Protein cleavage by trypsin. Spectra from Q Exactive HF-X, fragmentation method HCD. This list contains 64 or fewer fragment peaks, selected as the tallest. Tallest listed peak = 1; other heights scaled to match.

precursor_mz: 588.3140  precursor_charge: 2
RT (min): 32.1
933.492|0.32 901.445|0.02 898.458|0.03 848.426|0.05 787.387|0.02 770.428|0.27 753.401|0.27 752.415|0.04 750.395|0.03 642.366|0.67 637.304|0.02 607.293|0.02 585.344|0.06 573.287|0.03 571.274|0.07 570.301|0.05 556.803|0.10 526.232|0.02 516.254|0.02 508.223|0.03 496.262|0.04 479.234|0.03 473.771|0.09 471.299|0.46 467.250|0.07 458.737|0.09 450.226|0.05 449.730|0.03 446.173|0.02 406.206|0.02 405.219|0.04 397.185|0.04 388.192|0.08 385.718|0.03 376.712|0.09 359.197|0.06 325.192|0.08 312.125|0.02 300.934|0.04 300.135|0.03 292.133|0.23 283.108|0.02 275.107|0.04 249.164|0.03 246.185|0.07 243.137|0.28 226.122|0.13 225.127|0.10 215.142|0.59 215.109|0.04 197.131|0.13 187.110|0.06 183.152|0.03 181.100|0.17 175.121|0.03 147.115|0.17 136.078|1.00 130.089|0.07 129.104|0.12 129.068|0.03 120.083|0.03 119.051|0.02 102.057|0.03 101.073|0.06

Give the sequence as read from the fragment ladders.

The precursor at m/z 588.3140 with charge 2+ has a neutral mass of 1174.613 Da.

y series (read from the C-terminus; start 19.018, water plus a proton):
y1 147.115: +128.097 = K
y2 246.185: +99.070 = V
y4 471.299: +225.114 = a gap, perhaps P + Q
y5 585.344: +114.045 = N
y6 642.366: +57.022 = G
y7 770.428: +128.062 = Q
y8 933.492: +163.064 = Y
Step from the last y ion to MH+: 242.13 = a gap, perhaps E + L/I, or K + N

From a start of one proton (1.007), the b ions read from the N-terminal end:
b2 243.137: +242.130 = a gap, perhaps E + L/I, or K + N
b3 406.206: +163.069 = Y

These steps get as far as [242.130 Da]YQGN[225.114 Da]VK, leaving the gaps open.

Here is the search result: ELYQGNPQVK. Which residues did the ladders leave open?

- EL: calculated 242.127, observed 242.130
- PQ: calculated 225.111, observed 225.114
Whole peptide: calculated 1174.598 Da, measured 1174.613.

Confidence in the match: 0.99
Ions assigned:
mz,ion
101.073,imm. Q
102.057,a1
129.104,y1-H2O
130.089,y1-NH3
136.078,imm. Y
147.115,y1
215.142,a2
225.127,b2-H2O
226.122,PQ internal
243.137,b2
246.185,y2
292.133,YQ internal
300.135,QGN internal
325.192,PQV internal
385.718,y7++
388.192,b3-H2O
405.219,LYQ internal
406.206,b3
458.737,y8-NH3++
467.250,y8++
471.299,y4
516.254,b4-H2O
585.344,y5
642.366,y6
753.401,y7-NH3
770.428,y7
933.492,y8